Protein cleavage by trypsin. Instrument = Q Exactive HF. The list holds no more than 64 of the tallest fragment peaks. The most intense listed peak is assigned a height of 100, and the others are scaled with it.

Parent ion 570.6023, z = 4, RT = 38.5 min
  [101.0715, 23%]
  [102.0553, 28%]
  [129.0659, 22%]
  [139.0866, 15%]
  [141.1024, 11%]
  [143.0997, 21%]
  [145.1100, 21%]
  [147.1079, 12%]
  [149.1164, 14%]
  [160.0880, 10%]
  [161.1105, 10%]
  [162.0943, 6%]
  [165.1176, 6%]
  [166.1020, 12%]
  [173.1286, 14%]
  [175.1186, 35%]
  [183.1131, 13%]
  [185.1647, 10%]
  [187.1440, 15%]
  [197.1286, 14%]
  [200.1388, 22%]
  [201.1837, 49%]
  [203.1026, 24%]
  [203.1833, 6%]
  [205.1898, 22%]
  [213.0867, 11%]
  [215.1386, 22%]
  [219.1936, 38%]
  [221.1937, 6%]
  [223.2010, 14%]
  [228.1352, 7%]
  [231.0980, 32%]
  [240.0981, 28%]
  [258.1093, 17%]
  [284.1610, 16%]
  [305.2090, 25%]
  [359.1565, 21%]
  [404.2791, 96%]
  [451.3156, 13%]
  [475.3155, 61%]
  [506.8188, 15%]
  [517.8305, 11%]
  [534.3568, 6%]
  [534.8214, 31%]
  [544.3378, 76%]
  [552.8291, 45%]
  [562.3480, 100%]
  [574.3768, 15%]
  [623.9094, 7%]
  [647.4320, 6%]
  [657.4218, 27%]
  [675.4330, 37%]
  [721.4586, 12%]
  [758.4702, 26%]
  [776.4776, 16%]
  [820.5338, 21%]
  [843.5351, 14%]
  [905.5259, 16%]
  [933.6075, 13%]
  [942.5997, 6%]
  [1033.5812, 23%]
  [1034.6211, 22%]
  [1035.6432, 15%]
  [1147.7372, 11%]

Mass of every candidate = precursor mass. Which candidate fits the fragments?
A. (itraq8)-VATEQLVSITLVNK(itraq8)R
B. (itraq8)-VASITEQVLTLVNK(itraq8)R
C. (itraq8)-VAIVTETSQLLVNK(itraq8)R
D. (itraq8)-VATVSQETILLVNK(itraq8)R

Answer: B ((itraq8)-VASITEQVLTLVNK(itraq8)R).

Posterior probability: 0.99
Labelled peaks:
ion	m/z
Imm-Q	101.0715
Imm-E	102.0553
y1	175.1186
internal-IT-CO	187.1440
internal-IT-H2O	197.1286
internal-QV-CO	200.1388
internal-TE-CO	203.1026
internal-TE-H2O	213.0867
internal-IT	215.1386
internal-QV	228.1352
internal-TE	231.0980
internal-EQ-H2O	240.0981
internal-EQ	258.1093
intact tag	305.2090
internal-TEQ	359.1565
b1	404.2791
b2	475.3155
y6++	517.8305
a3	534.3568
b3-H2O	544.3378
b3	562.3480
y7++	574.3768
y8++	623.9094
a4	647.4320
b4-H2O	657.4218
b4	675.4330
y3	721.4586
b5-H2O	758.4702
b5	776.4776
y4	820.5338
b6	905.5259
y5	933.6075
b7	1033.5812
y7	1147.7372